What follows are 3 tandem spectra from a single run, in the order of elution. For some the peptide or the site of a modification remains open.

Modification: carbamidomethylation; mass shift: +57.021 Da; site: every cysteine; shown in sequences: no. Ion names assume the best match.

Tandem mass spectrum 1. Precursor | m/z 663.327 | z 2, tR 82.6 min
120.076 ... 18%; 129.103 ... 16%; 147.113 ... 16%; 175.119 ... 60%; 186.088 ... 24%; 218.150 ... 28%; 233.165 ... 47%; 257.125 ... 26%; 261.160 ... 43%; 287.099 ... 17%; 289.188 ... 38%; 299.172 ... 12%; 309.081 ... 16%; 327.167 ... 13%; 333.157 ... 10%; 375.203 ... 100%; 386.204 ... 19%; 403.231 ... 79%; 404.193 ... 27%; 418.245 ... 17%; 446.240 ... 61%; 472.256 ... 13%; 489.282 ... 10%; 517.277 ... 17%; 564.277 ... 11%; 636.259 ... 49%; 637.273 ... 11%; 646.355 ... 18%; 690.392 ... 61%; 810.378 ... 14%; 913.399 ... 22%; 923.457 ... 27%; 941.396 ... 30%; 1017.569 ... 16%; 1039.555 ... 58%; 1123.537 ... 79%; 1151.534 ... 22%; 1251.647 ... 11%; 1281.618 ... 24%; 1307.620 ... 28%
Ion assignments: no ion series assigned
What it could be: no reliable match

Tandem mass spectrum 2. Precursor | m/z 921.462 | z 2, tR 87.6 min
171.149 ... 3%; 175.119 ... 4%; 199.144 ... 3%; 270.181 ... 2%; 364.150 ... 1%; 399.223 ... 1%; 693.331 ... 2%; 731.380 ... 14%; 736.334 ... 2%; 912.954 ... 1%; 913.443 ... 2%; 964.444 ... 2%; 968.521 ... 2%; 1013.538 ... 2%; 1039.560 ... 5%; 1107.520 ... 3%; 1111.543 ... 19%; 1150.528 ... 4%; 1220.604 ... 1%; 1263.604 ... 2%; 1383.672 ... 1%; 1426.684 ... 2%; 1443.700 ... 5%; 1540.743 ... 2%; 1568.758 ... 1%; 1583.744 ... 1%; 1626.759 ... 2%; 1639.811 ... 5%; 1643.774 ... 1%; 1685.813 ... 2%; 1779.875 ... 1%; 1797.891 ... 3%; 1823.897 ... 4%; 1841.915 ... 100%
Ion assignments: no ion series assigned
What it could be: unidentified

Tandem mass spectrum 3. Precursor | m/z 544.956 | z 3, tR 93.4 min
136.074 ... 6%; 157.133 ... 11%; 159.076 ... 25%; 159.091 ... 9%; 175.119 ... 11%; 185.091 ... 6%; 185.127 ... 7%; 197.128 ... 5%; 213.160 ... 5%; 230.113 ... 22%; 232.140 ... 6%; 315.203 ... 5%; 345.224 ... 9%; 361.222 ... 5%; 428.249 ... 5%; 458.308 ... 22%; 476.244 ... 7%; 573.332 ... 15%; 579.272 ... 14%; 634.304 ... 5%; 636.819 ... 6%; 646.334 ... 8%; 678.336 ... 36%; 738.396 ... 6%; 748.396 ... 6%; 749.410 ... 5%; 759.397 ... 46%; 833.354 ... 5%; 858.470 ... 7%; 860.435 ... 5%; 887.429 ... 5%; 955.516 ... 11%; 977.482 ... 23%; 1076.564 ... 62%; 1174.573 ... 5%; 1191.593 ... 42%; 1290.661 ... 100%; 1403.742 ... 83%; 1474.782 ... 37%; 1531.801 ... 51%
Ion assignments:
ion	m/z
int. AI-CO	157.133
b2	159.076
y1	175.119
int. AI	185.127
int. VP	197.128
int. IV	213.160
b3	230.113
y2	232.140
y3	345.224
y4	458.308
y5	573.332
b6	579.272
b7	678.336
y7	759.397
y8	858.470
y9	955.516
y11-NH3	1174.573
y11	1191.593
y12	1290.661
y13	1403.742
y14	1474.782
y15	1531.801
What it could be:
1. TGAIVDVPVGEDLLGR, carrying a sodium ion in place of a proton (+21.982 Da) at an undetermined site | probable
Protein match: ATP synthase subunit alpha (g.31398, A0A1B6FR19)
Protein positions: 149-164

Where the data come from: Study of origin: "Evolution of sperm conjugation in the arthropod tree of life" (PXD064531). Experimental condition: organism: Cuerna striata; material: spermatostyles (pooled from several males); extract: SDS-PAGE gel slice, in-gel tryptic digest; fraction: gel slice 3. The sample was digested using trypsin. Data were collected on Orbitrap Fusion Lumos.